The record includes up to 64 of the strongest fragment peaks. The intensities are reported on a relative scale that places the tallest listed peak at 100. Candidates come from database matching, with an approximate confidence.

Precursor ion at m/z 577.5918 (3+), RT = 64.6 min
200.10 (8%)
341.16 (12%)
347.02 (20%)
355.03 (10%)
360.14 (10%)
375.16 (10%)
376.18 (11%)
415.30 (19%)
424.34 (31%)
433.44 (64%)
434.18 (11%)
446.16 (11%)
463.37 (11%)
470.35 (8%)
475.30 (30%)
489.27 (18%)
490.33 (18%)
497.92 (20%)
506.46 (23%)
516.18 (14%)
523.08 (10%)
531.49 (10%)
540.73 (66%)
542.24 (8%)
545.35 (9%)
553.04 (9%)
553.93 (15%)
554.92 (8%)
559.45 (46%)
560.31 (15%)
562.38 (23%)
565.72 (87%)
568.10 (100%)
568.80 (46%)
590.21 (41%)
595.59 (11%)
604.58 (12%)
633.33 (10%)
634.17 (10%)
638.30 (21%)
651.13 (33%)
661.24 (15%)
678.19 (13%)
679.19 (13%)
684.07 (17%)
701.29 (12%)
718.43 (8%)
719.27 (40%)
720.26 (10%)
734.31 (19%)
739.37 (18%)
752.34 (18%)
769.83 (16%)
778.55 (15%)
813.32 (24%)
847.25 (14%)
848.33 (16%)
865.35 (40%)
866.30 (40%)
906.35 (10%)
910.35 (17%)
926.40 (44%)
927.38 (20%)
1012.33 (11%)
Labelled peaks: 347.02 is y3; 360.14 is y6(2+); 376.18 is b4; 424.34 is b8-18(2+); 434.18 is y7(2+); 475.30 is y4; 490.33 is y8(2+); 523.08 is b5; 540.73 is y9(2+); 562.38 is b10-18(2+); 590.21 is y5; 651.13 is b6; 678.19 is y11(2+); 719.27 is y6; 720.26 is y6 isotope; 734.31 is b7-18; 752.34 is b7; 769.83 is b14-18(2+) or y13-18(2+); 848.33 is y7-18 or b8-17; 865.35 is b8; 866.30 is y7; 1012.33 is b9
Assignment: SSNSFQTLFEN[Deamidated]QN[Deamidated]GR
Chance of being right: 90%
Mods: deamidation on N11 and deamidation on N13
Theoretical neutral mass: 1729.7544 Da
Precursor mass error: -0.5 ppm
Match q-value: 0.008
Neutral mass: 1729.754 Da
Stretches of unproven order: S1-S4, N13-R15

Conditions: The peptides result from digestion with trypsin. Spectra were recorded on LTQ Orbitrap Velos using CID fragmentation. MS2 resolution: low (0.5 m/z tolerance).